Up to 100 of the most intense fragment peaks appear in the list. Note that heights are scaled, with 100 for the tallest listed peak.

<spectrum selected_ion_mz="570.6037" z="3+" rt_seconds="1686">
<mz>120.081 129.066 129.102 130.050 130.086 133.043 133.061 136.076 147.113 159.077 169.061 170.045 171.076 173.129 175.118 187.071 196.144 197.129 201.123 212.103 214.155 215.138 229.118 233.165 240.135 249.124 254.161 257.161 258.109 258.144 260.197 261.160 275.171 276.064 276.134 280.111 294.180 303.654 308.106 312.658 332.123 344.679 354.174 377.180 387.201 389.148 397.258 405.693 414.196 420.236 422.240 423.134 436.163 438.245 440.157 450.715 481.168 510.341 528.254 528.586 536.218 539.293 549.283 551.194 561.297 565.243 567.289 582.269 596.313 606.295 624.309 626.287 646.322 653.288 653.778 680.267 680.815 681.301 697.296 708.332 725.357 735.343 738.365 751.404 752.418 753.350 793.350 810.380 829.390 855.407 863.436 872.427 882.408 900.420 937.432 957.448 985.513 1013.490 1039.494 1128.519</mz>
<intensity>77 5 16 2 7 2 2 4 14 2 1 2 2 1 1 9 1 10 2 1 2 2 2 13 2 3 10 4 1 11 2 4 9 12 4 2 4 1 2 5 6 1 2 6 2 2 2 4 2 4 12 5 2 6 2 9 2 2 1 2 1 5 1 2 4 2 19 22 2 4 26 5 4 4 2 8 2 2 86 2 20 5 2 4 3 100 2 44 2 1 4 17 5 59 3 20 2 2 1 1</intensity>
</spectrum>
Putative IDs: {"RPPSEGEFIDC(cam)FQK": "99%"}
Mods: carbamidomethylation on C11; Calculated monoisotopic mass: 1708.7879 Da; Matched intensity: 85%; Backbone bonds with an ion: 11 of 13; From protein: Epidermal growth factor receptor kinase substrate 8-like protein 2 (EPS8L2, Q9H6S3); Neutral mass: 1708.789 Da
Assigned peaks:
F immonium: 120.081
y1-H2O: 129.102
y1-NH3: 130.086
C(cam) immonium: 133.043
y1: 147.113
internal-EG-CO: 159.077
internal-EG-H2O: 169.061
internal-EG: 187.071
internal-ID-CO: 201.123
internal-ID: 229.118
internal-FI-CO: 233.165
b2: 254.161
y2-H2O: 257.161
y2-NH3: 258.144
internal-FI: 261.160
y2: 275.171
internal-DC(cam): 276.064
internal-FQ: 276.134
internal-C(cam)F-CO: 280.111
b6-H2O(2+): 303.654
internal-C(cam)F: 308.106
b6(2+): 312.658
b7(2+): 377.180
internal-IDC(cam): 389.148
y6(2+): 405.693
b4-H2O: 420.236
y3: 422.240
internal-DC(cam)F: 423.134
internal-C(cam)FQ: 436.163
b4: 438.245
b8(2+): 450.715
internal-FIDC(cam): 536.218
a5: 539.293
b5-H2O: 549.283
internal-DC(cam)FQ: 551.194
y4-NH3: 565.243
b5: 567.289
y4: 582.269
a6: 596.313
b6-H2O: 606.295
b6: 624.309
y5-NH3: 680.267
y5: 697.296
a7: 725.357
b7-H2O: 735.343
b7: 753.350
y6-NH3: 793.350
y6: 810.380
a8: 872.427
b8-H2O: 882.408
b8: 900.420
y7: 957.448

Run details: The sample originates from Homo sapiens. Fragmentation | HCD.